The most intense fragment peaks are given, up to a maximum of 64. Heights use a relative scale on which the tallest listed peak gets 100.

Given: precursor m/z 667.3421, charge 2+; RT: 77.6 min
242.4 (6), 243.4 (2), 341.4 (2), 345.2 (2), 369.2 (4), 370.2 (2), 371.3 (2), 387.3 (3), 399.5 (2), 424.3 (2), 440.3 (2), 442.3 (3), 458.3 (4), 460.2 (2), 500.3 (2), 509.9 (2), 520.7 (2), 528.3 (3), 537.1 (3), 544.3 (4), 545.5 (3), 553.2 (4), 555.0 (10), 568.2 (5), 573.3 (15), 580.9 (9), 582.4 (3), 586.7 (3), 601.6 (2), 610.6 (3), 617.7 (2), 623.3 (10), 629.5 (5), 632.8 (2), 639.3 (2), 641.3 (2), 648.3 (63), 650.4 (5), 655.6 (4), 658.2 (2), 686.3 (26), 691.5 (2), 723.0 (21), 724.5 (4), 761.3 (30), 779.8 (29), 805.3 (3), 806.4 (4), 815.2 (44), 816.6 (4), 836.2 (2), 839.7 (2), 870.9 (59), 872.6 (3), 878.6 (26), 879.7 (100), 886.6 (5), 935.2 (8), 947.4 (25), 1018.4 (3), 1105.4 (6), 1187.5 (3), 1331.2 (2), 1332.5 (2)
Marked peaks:
648.3  y5
761.3  y6 +I
947.4  y7 +W
1018.4  y8 +A
1105.4  y9 +S
553.2  y9^2+
573.3  b5
686.3  b6 +I
1187.5  b10
369.2  b4-H2O
First choice: LDSAWIPEFQK
ID confidence: 0.99
Next best: nothing close
PTMs: none; Mass error: -1.3 ppm; Bonds covered: 6 of 10; Observed mass: 1332.670 Da; Stretches of unproven order: L1-D2, P7-Q10

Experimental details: Cleaved with trypsin. Spectra were acquired by CID fragmentation; the instrument was Orbitrap Fusion Lumos. MS2 resolution: low (0.5 m/z tolerance).